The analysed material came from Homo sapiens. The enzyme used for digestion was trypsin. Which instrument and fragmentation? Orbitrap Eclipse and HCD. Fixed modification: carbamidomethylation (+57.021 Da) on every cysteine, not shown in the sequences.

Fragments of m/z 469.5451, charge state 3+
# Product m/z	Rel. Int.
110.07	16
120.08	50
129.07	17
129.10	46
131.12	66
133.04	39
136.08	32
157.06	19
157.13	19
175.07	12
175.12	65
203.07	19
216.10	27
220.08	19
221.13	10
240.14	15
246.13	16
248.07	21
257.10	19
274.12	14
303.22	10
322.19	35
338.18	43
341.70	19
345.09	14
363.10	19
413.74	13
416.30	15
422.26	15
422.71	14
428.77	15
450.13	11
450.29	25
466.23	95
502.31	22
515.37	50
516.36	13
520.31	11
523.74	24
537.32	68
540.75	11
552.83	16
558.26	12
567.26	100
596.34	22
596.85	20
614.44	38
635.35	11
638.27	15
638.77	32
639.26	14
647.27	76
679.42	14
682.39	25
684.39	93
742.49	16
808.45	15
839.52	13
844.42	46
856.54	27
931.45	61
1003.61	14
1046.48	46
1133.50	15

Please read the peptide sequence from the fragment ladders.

The precursor ion (m/z 469.5451, charge 3+) has a neutral mass of 1405.613 Da.

y fragments, read from the C-terminus, starting with one water and one proton (19.018):
y1 175.12: +156.10 = R
y2 322.19: +147.07 = F
y3 450.29: +128.10 = K
y4 537.32: +87.03 = S
y5 684.39: +147.07 = F
y6 844.42: +160.03 = C(+57.02)
y7 931.45: +87.03 = S
y8 1046.48: +115.03 = D
Last y ion to MH+: 360.14 = a stretch that the mass alone does not identify

Reading, N- to C-terminus: [360.14 Da]DSCFSKFR (unresolved stretches are given as masses).

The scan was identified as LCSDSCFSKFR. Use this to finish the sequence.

360.14 = LC[+57.0215]S (calculated 360.147)
Calculated mass 1405.612 Da; observed 1405.613 Da.

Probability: 99%
Peak annotations:
120.08  imm F
133.04  imm C(cam)
175.07  internal-SD-28
175.12  y1
203.07  internal-SD
220.08  internal-CS-28
246.13  a2
248.07  internal-CS
274.12  b2
322.19  y2
345.09  internal-CSD-18
363.10  internal-CSD
422.71  y6^2
450.13  internal-CSDS
450.29  y3
466.23  y7^2
523.74  y8^2
537.32  y4
558.26  y9-18^2
567.26  y9^2
638.27  y10-18^2
638.77  y10-17^2
647.27  y10^2
684.39  y5
844.42  y6
931.45  y7
1046.48  y8